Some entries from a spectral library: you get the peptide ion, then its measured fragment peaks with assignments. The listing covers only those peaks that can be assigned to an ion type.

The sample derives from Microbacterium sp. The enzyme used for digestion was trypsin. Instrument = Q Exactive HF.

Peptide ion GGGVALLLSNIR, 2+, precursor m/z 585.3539
86.097=227 "imm(L/I)" | 87.056=13 "a(2)"
115.051=46 "b(2)" | 129.102=387 "internal GV-CO"
143.118=16 "internal VA-CO" | 157.097=25 "internal GV"
157.134=64 "internal AL-CO" | 158.093=23 "y(1)-NH3"
171.113=46 "internal VA" | 172.072=218 "b(3)"
175.119=186 "y(1)" | 185.128=82 "internal AL"
199.181=25 "internal LL-CO" | 202.083=14 "internal SN"
214.119=26 "internal GGV" | 227.176=45 "internal LL"
228.135=54 "internal NI" | 243.146=615 "a(4)"
271.140=239 "b(4)" | 271.176=50 "y(2)-NH3"
284.197=23 "internal VAL" | 285.156=24 "internal GGVA"
288.204=62 "y(2)" | 297.155=103 "internal LSN-H2O"
298.214=66 "internal ALL" | 314.182=387 "a(5)"
315.166=19 "internal LSN" | 324.170=14 "b(5)-H2O"
342.177=244 "b(5)" | 385.220=18 "y(3)-NH3"
402.246=117 "y(3)" | 427.266=220 "a(6)"
428.253=21 "internal LLSN" | 437.250=46 "b(6)-H2O"
455.265=132 "b(6)" | 472.250=24 "y(4)-NH3"
489.278=478 "y(4)" | 540.350=73 "a(7)"
550.336=23 "b(7)-H2O" | 568.344=62 "b(7)"
602.362=742 "y(5)" | 697.440=17 "y(6)-H2O"
698.423=24 "y(6)-NH3" | 715.446=999 "y(6)"
828.532=668 "y(7)" | 899.568=952 "y(8)"
Estimated probability: 99%

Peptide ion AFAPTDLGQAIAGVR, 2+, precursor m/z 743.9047
120.081=492 "imm(F)" | 141.102=98 "internal AP-CO"
158.093=16 "y(1)-NH3" | 169.097=135 "internal AP"
171.113=286 "internal LG" | 175.119=208 "y(1)"
181.097=31 "internal PT-H2O" | 185.128=22 "internal AI"
191.118=646 "a(2)" | 199.108=201 "internal PT"
219.113=941 "b(2)" | 229.119=20 "internal DL"
270.145=48 "internal APT" | 290.150=127 "b(3)"
296.125=124 "internal PTD-H2O" | 299.170=16 "internal LGQ"
314.135=488 "internal PTD" | 330.168=20 "internal TDL"
331.208=156 "y(3)" | 385.172=99 "internal APTD"
402.246=242 "y(4)" | 427.219=122 "internal PTDL"
515.331=187 "y(5)" | 586.367=263 "y(6)"
599.332=30 "y(12)²⁺" | 714.426=137 "y(7)"
771.448=999 "y(8)" | 884.532=405 "y(9)"
999.558=428 "y(10)" | 1100.609=401 "y(11)"
1197.659=798 "y(12)" | 1268.694=156 "y(13)"
Estimated probability: 99%